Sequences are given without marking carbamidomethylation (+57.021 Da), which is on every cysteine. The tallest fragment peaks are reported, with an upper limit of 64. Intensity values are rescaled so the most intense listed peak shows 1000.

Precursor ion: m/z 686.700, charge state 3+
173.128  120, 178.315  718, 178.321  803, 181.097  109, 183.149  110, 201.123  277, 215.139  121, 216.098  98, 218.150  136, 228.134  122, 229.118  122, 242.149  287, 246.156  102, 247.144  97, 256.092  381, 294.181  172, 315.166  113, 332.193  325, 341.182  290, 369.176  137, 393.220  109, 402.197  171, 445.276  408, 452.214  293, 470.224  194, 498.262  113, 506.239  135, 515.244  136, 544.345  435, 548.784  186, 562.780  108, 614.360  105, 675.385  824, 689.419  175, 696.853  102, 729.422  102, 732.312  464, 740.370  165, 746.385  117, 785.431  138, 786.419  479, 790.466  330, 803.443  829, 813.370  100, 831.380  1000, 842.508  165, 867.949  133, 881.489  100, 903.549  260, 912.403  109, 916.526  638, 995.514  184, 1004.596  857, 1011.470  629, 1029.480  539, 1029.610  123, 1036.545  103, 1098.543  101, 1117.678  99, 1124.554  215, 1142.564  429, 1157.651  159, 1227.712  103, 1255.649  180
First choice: VTFSHCVPTILQMVLNAK (confident, 99%)
Chemical formula: C92H152N24O25S2
Intensity explained: 55%
Backbone bonds with an ion: 11 of 17
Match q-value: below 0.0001
Neutral mass: 2057.078 Da
Stretches of unproven order: V1-T2, F3-C6, P8-T9, A17-K18
Interpreted peaks: 831.380 b7; 803.443 y7; 675.385 y6; 916.526 y8; 1011.470 b9-H2O; 1029.480 b9; 786.419 y7-NH3; 732.312 b6; 544.345 y5; 1142.564 b10; 445.276 y4; 332.193 y3; 242.149 LQ internal; 201.123 b2; 1124.554 b10-H2O; 1255.649 b11; 218.150 y2; 515.244 b9 2+; 506.239 b9-H2O 2+; 1029.610 y9; 228.134 LN internal; 215.139 TI internal; 173.128 a2; 315.166 y3-NH3; 562.780 b10-H2O 2+; 614.360 y11 2+; 1227.712 y11; 813.370 b7-H2O

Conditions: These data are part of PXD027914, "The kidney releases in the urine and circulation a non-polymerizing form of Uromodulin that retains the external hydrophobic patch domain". Sample details: organism: Homo sapiens; method: Orbitrap Fusion Lumos, trypsin digest, EThcD. Digestion was done with trypsin. Fragmented by HCD.